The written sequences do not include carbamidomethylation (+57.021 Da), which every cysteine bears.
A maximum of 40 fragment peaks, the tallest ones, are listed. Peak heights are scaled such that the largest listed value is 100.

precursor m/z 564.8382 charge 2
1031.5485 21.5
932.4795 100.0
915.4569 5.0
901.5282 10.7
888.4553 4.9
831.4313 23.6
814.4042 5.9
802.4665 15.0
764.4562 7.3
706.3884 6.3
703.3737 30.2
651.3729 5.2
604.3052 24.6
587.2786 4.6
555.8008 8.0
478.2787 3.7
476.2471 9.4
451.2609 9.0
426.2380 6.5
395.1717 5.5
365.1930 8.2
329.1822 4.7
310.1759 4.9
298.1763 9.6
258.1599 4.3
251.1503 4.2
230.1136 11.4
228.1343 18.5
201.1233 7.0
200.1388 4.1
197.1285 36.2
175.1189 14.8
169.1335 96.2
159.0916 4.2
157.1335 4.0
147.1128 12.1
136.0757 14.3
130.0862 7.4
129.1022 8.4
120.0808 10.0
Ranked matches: {"[Carbamyl]-AIVGASLDVIK": "long shot"}
Measured neutral mass: 1127.662 Da
Assignments: 228.1343 [b2+]; 802.4665 [y8+]; 147.1128 [y1+]; 901.5282 [y9+]; 129.1022 [y1-H2O+]; 130.0862 [y1-NH3+]; 200.1388 [a2+]

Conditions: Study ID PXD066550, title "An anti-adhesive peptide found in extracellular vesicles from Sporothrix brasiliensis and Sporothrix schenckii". Organism(s): Sporothrix sp. Proteolysis: trypsin. The instrument was Orbitrap Exploris 480, and the fragmentation method was HCD.